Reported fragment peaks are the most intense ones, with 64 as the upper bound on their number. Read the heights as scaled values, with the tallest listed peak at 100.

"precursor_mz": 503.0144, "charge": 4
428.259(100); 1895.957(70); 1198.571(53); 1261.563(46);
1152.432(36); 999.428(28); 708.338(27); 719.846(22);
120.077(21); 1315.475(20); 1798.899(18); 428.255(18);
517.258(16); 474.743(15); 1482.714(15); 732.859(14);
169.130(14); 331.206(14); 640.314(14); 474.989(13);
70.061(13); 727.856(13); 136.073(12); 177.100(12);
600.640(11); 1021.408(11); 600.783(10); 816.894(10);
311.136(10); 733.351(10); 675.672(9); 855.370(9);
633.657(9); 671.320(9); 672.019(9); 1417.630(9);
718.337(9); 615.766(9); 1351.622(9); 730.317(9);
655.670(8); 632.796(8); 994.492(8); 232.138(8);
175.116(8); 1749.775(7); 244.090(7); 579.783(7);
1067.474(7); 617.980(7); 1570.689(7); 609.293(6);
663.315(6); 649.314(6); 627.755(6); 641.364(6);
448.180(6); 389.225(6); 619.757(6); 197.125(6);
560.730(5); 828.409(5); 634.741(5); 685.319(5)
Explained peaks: 175.116 is y1, 232.138 is y2, 331.206 is y3, 428.259 is y4, 428.255 is y9^2+, 1798.899 is y17, 1895.957 is y18, 474.743 is y18^4+, 1482.714 is b14, 136.073 is immonium Y, 474.989 is y18^4+ iso1
Top candidate: LPVQDVYSITGIGTVPVGR, carrying a calcium ion in place of two protons (+37.947 Da) at an undetermined site (low)
Measured neutral mass: 2008.028 Da

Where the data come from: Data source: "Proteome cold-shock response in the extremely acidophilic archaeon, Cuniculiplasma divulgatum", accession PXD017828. Material from Cuniculiplasma divulgatum was analysed. The study asks how the acidophilic archaeon Cuniculiplasma divulgatum responds to a short cold shock. Triplicate exponential cultures grown at 37 °C were split; one half was placed at 0 °C for 3 h while the other half stayed at 37 °C, and intracellular proteomes were compared by label-free quantification. Cells bead-beaten in ammonium bicarbonate with protease inhibitors; RapiGest denaturation, DTT/iodoacetamide, overnight trypsin digestion; glycophosphorylase B standard spiked; nanoACQUITY UPLC with SYNAPT G2-Si label-free quantification. Sample details: strain: S5 (JCM 30642T); material: cells; medium: modified DSMZ medium 88. Proteins were subjected to digestion with trypsin.